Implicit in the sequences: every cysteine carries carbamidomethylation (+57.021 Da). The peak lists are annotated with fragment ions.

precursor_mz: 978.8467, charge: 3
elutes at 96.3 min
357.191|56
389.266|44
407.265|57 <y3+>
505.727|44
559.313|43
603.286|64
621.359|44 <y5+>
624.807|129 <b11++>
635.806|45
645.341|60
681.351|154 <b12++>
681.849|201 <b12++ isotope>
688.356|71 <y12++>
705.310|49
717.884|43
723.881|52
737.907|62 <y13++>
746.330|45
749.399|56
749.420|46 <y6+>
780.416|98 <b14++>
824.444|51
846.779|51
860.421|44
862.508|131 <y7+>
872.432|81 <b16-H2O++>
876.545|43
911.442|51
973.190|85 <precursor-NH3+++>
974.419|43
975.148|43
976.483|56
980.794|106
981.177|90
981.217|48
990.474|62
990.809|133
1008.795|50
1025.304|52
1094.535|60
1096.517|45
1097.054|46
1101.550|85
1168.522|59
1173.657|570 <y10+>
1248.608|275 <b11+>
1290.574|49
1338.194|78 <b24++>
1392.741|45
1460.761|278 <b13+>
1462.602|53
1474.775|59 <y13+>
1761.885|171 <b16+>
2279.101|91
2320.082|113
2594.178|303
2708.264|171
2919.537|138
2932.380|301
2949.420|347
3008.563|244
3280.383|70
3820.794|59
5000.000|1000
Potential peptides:
- IFGYFEGHSPILVVSDPDVLQDVFIK: 90%
Modifications: none; Monoisotopic mass: 2933.5215 Da; Error: -1.1 ppm; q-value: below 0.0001; Observed mass: 2933.518 Da

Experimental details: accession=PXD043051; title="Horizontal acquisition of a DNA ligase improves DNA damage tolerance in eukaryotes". Organism: Adineta vaga. Sample details: material: whole animal soluble protein extract. enzyme=trypsin. The mass spectrometer used for acquisition was timsTOF Pro.